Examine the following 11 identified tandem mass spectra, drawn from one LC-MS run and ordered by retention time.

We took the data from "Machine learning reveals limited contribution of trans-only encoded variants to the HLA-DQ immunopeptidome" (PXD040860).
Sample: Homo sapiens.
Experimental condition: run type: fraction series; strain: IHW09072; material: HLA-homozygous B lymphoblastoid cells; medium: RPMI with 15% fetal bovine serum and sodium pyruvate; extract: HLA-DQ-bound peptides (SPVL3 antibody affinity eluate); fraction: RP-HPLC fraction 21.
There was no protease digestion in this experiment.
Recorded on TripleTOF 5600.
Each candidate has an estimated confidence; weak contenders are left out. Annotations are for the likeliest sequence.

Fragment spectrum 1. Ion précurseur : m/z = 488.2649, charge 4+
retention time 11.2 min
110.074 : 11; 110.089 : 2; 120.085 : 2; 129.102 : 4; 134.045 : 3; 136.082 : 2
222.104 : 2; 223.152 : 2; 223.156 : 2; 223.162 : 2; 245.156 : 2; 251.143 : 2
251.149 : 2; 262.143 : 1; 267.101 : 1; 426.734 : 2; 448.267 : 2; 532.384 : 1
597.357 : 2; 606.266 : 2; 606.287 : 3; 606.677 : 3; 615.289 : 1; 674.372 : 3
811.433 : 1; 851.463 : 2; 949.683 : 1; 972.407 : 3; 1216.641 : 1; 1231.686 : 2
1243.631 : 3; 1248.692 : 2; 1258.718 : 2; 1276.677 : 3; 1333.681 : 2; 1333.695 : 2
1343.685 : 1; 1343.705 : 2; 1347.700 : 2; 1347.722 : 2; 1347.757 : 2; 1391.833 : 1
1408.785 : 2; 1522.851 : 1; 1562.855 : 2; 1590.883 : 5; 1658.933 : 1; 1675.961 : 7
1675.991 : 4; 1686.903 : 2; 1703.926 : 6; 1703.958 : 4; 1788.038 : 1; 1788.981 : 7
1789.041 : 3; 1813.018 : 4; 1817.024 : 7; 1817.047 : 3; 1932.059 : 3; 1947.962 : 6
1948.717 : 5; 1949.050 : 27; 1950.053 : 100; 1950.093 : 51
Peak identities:
  110.074 imm H
  134.045 y1
  223.156 a2
  251.149 b2
  674.372 y6
  811.433 y7
  1248.692 a9
  1276.677 b9
  1347.722 b10
  1562.855 a12
  1590.883 b12
  1686.903 b13-NH3
  1703.926 b13
  1813.018 y14
  1817.024 b14
  1950.053 precursor
Plausible peptides: {"HLLRYRNWHARSLLD": 0.90}
Backbone bonds with an ion: 8 of 14 | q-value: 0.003 | Protein's organism: Homo sapiens

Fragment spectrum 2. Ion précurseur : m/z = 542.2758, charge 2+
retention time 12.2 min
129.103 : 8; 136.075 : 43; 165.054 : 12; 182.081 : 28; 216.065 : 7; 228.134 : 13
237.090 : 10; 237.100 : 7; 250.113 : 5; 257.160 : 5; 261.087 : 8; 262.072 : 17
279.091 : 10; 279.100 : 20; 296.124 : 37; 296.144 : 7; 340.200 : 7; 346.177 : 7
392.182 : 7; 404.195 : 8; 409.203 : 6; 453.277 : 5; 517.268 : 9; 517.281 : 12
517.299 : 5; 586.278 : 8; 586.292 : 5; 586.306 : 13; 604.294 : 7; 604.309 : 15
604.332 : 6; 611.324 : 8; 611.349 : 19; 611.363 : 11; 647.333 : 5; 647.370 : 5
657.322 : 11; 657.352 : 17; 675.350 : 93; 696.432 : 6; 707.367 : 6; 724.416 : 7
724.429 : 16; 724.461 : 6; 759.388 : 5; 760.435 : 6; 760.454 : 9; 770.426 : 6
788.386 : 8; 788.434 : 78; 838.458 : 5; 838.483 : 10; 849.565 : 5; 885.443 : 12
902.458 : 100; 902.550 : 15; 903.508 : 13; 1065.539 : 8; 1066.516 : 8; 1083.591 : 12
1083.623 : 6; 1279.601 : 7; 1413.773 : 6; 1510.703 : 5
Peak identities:
  136.075 imm Y
  182.081 y1
  228.134 int(LN)
  257.160 b2
  279.100 y2-NH3
  296.124 y2
  340.200 b3-CH4SO
  392.182 y3-NH3
  404.195 b3
  409.203 y3
  517.281 b4
  586.306 b5-H2O
  604.309 b5
  611.349 b6-CH4SO
  675.350 b6
  760.435 a7
  770.426 b7-H2O
  788.434 b7
  838.483 b8-CH4SO
  885.443 b8-NH3
Plausible peptides: {"KQM[+15.9949]LSALNY": 0.99}
Backbone bonds with an ion: 7 of 8 | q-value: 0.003 | Protein's organism: Homo sapiens

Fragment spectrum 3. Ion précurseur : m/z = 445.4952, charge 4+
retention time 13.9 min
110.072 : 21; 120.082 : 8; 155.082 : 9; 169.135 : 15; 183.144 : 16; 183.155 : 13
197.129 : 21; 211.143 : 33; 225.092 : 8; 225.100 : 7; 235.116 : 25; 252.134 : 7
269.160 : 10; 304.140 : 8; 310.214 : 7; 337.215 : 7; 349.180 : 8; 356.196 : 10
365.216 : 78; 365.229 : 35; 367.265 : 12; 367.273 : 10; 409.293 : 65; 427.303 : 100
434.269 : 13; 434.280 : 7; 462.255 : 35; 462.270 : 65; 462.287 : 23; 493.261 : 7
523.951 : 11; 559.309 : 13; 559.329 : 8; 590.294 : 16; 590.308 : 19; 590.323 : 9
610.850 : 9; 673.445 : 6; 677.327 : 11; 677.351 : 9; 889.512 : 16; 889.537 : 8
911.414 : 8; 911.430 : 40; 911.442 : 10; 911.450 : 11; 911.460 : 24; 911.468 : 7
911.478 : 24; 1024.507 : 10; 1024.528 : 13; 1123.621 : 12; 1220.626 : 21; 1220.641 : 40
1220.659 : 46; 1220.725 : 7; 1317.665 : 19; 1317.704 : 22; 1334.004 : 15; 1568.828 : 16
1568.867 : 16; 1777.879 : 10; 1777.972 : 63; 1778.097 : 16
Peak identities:
  110.072 imm H
  211.143 b2
  252.134 int(PGP)
  269.160 y2
  310.214 int(PVL)
  356.196 y3
  365.216 b4
  462.270 b5
  493.261 y4
  559.329 b6
  590.308 y5
  677.327 y6
  911.450 y8
  1024.528 y9
  1123.621 y10
  1220.659 y11
  1317.704 y12
  1568.828 y15
Plausible peptides: {"PLPGPPPVLPHSPHSHL": 0.99}
Backbone bonds with an ion: 12 of 16 | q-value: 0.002 | Protein's organism: Homo sapiens

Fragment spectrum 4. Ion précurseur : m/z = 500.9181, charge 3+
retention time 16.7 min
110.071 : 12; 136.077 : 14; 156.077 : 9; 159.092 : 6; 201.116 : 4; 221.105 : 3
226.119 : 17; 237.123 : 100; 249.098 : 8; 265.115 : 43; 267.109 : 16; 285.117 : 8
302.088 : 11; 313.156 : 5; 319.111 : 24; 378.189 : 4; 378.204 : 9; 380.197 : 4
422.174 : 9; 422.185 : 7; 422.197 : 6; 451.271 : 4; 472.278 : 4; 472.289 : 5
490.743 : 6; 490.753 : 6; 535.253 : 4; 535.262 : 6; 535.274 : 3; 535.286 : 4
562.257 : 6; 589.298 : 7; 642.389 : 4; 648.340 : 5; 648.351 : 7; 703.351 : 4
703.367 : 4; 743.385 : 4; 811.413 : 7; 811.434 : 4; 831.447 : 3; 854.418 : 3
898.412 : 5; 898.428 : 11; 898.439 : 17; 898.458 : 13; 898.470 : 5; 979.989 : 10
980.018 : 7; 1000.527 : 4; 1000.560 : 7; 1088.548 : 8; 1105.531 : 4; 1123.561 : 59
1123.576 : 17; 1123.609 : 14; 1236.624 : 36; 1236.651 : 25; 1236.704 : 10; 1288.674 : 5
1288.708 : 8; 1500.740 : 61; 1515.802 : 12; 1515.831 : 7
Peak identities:
  110.071 imm H
  136.077 imm Y
  156.077 y1
  226.119 int(PQ)
  237.123 a2
  265.115 b2
  267.109 y2-H2O
  285.117 y2
  378.204 b3
  422.174 y3
  535.262 y4
  589.298 int(PQSYL)
  648.351 y5
  811.413 y6
  898.439 y7
  1105.531 y9-H2O
  1123.561 y9
  1236.624 y10
  1500.740 precursor
Plausible peptides: {"TYLPQSYLIHEH": 0.99}
Backbone bonds with an ion: 9 of 11 | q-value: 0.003 | Protein's organism: Homo sapiens

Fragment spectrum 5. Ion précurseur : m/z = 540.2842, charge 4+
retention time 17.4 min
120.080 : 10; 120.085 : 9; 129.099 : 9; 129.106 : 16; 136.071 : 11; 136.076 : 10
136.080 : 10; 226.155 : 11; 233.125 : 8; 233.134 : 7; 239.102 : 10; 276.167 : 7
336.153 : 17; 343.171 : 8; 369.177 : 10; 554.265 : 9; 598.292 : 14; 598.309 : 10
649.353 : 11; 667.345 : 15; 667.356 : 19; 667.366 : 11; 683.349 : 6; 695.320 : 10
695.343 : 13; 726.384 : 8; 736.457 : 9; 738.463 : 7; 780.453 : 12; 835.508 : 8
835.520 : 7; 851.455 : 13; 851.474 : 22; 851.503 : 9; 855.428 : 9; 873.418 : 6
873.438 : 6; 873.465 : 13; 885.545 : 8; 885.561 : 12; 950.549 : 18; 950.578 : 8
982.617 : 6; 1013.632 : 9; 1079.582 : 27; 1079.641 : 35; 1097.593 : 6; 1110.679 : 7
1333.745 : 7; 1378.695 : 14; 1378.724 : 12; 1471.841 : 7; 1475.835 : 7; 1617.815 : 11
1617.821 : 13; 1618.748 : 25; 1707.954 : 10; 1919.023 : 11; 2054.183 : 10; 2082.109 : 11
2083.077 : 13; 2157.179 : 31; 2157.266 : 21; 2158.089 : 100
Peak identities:
  120.080 imm F
  136.076 imm Y
  239.102 y2
  336.153 y3
  554.265 b5
  649.353 y17³⁺
  667.356 b6
  851.474 b8
  950.549 b9
  1079.582 b10-H2O
  1097.593 b10
  1378.695 y12
  2083.077 b18
Plausible peptides: {"DPQGRIIAVFKPKNEEPYG": 0.99}
Backbone bonds with an ion: 10 of 18 | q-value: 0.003 | Protein's organism: Homo sapiens

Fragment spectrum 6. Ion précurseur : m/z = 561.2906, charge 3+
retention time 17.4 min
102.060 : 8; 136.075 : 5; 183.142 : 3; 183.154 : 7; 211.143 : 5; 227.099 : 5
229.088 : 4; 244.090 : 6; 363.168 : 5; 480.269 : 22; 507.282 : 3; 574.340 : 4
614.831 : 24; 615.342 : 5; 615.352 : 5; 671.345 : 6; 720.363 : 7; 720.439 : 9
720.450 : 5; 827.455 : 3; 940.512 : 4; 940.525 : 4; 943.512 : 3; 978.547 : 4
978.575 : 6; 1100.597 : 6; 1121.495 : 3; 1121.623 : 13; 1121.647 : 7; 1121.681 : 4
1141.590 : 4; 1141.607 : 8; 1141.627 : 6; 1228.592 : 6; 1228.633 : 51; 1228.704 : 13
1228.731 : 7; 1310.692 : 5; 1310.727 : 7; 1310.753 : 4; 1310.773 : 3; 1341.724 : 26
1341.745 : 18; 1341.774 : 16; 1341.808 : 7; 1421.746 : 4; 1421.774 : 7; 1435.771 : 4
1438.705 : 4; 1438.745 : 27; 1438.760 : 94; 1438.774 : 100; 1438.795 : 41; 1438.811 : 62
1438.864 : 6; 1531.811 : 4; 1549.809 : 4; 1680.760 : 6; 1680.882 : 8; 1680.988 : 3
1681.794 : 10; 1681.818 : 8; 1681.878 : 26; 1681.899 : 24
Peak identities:
  136.075 imm Y
  244.090 b3
  574.340 y5
  614.831 y10²⁺
  978.547 y8
  1141.607 y9
  1228.633 y10
  1341.724 y11
  1421.746 y12-NH3
  1438.774 y12
  1549.809 y13-H2O
Plausible peptides: {"GGEPLSYTRFSLARQ": 0.90}
Backbone bonds with an ion: 6 of 14 | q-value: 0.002 | Protein's organism: Homo sapiens

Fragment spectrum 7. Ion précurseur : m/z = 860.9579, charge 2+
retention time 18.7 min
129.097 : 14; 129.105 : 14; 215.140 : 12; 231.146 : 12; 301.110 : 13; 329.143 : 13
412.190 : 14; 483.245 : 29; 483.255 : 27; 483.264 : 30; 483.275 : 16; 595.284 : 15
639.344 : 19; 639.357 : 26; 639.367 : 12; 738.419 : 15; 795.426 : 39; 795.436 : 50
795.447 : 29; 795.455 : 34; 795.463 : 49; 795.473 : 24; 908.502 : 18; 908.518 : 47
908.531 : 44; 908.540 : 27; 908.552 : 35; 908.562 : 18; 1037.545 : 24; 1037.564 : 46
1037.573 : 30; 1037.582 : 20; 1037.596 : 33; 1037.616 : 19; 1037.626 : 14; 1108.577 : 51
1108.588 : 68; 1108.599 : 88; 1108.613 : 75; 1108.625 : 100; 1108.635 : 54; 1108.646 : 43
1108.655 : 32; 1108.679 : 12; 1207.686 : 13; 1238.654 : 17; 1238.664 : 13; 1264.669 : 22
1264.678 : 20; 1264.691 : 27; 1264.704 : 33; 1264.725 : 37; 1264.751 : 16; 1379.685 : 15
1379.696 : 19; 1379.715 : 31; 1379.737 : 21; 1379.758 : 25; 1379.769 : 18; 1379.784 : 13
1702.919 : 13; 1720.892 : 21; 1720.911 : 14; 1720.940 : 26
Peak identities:
  215.140 y2
  483.255 y6
  595.284 b7-H2O
  639.357 y7
  738.419 y8
  795.447 y9
  908.531 y10
  1037.573 y11
  1108.613 y12
  1207.686 y13
  1238.654 b13
  1264.704 y14
  1379.737 y15
  1720.892 precursor
Plausible peptides: {"GVGQDGVAELGVRPGGGPV": 0.99}
Backbone bonds with an ion: 11 of 18 | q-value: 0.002 | Protein's organism: Homo sapiens

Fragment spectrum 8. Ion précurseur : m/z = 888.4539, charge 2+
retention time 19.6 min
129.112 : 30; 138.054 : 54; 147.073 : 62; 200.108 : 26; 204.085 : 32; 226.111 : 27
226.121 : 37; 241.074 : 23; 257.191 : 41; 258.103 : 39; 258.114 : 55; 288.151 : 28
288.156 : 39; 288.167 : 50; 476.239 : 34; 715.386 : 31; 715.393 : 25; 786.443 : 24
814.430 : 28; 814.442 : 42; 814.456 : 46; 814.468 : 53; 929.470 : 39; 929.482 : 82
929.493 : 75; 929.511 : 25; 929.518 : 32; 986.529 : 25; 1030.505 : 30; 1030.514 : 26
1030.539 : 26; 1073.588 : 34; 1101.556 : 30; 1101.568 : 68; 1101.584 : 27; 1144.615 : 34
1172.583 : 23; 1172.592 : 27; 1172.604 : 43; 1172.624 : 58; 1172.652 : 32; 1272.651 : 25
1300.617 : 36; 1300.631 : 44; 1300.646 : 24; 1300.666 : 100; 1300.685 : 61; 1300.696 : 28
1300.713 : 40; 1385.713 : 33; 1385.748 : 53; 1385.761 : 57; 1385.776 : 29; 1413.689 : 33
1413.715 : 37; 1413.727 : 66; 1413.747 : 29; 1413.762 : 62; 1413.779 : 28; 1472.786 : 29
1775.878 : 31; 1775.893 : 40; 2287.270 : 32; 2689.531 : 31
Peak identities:
  129.112 imm R
  476.239 y4
  715.386 b6
  814.456 b7
  929.482 b8
  1030.539 b9
  1101.568 b10
  1144.615 a11
  1172.604 b11
  1300.666 b12
  1385.748 a13
  1413.747 b13
  1775.893 precursor
Plausible peptides: {"LRSWTAVDTAAQISEQ": 0.99}
Backbone bonds with an ion: 8 of 15 | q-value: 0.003 | Protein's organism: Homo sapiens

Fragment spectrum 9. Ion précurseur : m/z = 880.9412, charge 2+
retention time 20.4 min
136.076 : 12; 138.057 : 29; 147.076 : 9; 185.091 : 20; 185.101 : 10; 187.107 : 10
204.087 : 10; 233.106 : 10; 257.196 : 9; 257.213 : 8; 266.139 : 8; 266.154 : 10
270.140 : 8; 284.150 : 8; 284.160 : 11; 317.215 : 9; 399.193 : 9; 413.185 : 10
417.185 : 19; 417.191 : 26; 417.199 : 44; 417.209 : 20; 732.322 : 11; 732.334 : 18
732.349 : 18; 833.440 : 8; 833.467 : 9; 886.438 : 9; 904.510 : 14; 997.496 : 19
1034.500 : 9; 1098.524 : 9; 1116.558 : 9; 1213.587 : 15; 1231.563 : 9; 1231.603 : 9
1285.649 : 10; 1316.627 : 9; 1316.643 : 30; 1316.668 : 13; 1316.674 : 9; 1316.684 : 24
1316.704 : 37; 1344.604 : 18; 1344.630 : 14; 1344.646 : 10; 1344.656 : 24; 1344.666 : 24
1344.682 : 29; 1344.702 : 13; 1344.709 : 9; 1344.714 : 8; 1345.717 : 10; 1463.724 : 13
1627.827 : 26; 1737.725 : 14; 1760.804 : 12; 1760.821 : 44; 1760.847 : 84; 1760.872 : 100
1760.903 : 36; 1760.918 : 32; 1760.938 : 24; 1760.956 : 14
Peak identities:
  136.076 imm Y
  270.140 a3
  399.193 y4-H2O
  417.199 y4
  732.334 b6
  997.496 b8
  1213.587 b10-H2O
  1231.603 b10
  1316.674 a11
  1344.666 b11
  1463.724 y12
  1627.827 b14
  1760.872 precursor
Plausible peptides: {"[-17.0265]-QSVDYRHKFSLPSVD": 0.90}
Backbone bonds with an ion: 6 of 14 | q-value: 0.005 | Protein's organism: Homo sapiens

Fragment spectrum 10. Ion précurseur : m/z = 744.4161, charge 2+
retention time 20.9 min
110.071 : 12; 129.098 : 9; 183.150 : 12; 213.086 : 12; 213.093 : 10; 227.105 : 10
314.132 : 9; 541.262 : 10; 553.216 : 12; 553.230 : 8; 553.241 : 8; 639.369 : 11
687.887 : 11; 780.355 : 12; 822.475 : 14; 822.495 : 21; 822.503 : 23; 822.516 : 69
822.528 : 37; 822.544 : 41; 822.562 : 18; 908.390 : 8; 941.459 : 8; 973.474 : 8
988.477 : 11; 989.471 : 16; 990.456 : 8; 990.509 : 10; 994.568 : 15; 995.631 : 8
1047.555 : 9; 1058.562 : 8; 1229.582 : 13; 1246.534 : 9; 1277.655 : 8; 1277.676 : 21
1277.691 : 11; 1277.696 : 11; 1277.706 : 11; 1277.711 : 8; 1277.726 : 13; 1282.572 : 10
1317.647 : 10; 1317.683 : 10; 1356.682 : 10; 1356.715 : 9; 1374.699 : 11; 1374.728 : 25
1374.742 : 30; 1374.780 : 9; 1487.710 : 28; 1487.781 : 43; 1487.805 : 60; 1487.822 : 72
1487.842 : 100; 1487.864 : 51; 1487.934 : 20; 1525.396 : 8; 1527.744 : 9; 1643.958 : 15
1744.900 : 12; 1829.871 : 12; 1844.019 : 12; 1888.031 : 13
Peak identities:
  183.150 a2
  822.516 y8
  973.474 b10-NH3
  990.509 b10
  994.568 y10
  1277.691 y13
  1356.715 b14
  1374.742 y14
  1487.822 precursor
Plausible peptides: {"IPGPEGDPARPVAVL": 0.90}
Backbone bonds with an ion: 6 of 14 | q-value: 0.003 | Protein's organism: Homo sapiens

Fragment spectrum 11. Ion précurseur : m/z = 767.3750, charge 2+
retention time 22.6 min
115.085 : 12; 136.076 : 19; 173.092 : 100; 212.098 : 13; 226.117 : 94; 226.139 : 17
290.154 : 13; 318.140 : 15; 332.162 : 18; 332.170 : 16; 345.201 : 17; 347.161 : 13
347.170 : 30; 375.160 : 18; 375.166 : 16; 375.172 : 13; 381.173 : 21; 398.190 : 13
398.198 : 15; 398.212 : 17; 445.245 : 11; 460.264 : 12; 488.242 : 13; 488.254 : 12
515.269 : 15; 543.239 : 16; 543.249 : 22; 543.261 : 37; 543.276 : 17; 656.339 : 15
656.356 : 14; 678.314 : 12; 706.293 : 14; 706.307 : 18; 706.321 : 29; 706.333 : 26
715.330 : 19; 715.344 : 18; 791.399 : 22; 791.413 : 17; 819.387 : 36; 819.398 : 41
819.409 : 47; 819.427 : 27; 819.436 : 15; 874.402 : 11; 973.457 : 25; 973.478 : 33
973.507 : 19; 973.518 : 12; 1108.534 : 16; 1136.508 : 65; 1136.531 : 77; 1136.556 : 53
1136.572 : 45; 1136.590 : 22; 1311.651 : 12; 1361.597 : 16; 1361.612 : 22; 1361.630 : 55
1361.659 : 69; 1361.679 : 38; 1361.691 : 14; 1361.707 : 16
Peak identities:
  136.076 imm Y
  173.092 y2
  332.162 int(YPA)
  375.166 int(PGGY)
  381.173 y4-NH3
  398.198 y4
  488.254 b5
  656.339 b7
  715.344 y7
  791.413 a8
  819.409 b8
  973.478 b10
  1136.531 b11
  1361.659 b13
Plausible peptides: {"LPGGYPAYPGYPQPG": 0.90}
Backbone bonds with an ion: 6 of 14 | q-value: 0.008 | Protein's organism: Homo sapiens